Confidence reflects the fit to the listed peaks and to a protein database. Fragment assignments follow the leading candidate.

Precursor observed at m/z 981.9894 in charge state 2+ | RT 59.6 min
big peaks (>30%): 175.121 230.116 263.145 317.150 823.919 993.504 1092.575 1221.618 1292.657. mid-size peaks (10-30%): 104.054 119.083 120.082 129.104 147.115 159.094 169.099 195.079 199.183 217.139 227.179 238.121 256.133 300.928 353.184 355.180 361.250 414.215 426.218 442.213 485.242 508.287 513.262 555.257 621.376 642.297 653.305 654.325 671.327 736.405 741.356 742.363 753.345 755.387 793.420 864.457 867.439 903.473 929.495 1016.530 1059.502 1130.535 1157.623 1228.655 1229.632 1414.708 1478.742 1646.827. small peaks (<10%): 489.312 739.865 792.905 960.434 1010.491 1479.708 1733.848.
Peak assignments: 230.116 b_2 | 1292.657 y_11 | 993.504 y_8 | 1221.618 y_10 | 1092.575 y_9 | 823.919 y_14++ | 317.150 b_3 | 1228.655 y_11-CH4SO | 1478.742 y_12 | 1646.827 y_14 | 864.457 y_7 | 508.287 y_4 | 355.180 int(PAW) | 256.133 int(SPA) | 671.327 b_6 | 159.094 Imm-W | 147.115 y_1 | 867.439 y_15++ | 485.242 b_5 | 1157.623 y_10-CH4SO | 169.099 int(PA) | 442.213 int(SPAW) | 621.376 y_5 | 742.363 b_7 | 426.218 int(PAWA) | 736.405 y_6 | 361.250 y_3 | 129.104 y_1-H2O | 238.121 int(SPA-H2O) | 104.054 Imm-M | 1733.848 y_15
Top hit: TQSPAWAEVEQDIM[Oxidation]TLK
Probability correct: 99%
Modified residues: oxidation on M14 | Molecular formula: C85H135N21O30S | Calculated mass: 1961.9404 Da | Precursor error: +12.1 ppm | Explained intensity: 63% | Bond coverage: 13 of 16 | From protein: Phosphoenolpyruvate carboxylase (ppcA, A0A9Q3SVW7) | Location: 439-455 | Taxon: Leuconostoc gasicomitatum

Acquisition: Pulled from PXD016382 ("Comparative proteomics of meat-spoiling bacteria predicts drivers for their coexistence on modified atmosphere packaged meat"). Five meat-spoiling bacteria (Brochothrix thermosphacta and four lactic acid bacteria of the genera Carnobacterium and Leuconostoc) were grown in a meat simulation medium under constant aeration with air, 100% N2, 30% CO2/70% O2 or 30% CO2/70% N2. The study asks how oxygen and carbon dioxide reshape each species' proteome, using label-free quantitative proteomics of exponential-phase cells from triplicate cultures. Recorded for this sample: material: bacterial cells; medium: meat simulation medium; time: exponential growth phase. The enzyme used for digestion was trypsin. Spectra were acquired by HCD fragmentation; the instrument was Q Exactive HF-X.